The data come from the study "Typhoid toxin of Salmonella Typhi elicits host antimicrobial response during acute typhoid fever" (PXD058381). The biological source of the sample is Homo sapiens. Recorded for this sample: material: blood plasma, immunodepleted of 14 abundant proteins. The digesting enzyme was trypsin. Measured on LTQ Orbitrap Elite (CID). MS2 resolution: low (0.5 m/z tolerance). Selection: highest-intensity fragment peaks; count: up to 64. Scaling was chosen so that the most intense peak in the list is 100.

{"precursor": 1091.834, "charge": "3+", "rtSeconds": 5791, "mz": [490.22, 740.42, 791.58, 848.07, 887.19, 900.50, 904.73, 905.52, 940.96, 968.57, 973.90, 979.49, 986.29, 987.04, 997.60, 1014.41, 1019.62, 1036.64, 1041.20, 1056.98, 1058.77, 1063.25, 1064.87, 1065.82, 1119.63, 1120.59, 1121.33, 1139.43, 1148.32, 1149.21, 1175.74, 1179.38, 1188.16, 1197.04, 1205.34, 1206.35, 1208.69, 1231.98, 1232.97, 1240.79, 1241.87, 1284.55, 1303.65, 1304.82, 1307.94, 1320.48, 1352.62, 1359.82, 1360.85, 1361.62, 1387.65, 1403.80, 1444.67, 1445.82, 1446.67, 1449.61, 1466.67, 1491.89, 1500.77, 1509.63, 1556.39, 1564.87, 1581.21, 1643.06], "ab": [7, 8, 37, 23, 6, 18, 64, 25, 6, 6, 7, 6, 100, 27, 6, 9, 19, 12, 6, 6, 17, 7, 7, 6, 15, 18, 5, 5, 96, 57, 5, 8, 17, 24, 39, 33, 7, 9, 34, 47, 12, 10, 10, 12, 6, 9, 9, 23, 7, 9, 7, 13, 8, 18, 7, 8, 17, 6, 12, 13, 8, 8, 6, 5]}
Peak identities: 490.22 [y4] | 740.42 [y6 +YS] | 900.50 [y7 +C(+57.02)] | 1387.65 [y11] | 1444.67 [y12 +G] | 791.58 [y13 2+ +H] | 848.07 [y14 2+ +I] | 904.73 [y15 2+ +L] | 986.29 [y16 2+ +Y] | 1119.63 [y19 2+ +PGL] | 1148.32 [y20 2+ +G] | 1205.34 [y21 2+ +N] | 1240.79 [y22 2+ +A] | 1284.55 [y23 2+ +S] | 1359.82 [y24 2+ +C(+47.98)] | 973.90 [y26 3+ +NS] | 979.49 [b10] | 1036.64 [b11 +G] | 1303.65 [b14 +PGL] | 1466.67 [b15 +Y]
Candidate: SLGPNSC(+47.98)SANGPGLYLIHGPNLYC(+57.02)YSDVEK
P(correct): 85%
PTMs: trioxidation on C7 and carbamidomethylation on C24
Formula: C141H213N37O49S2
Theoretical neutral mass: 3272.4754 Da
Cleavages seen: 16 of 29
Taxon: Homo sapiens
Neutral mass: 3272.480 Da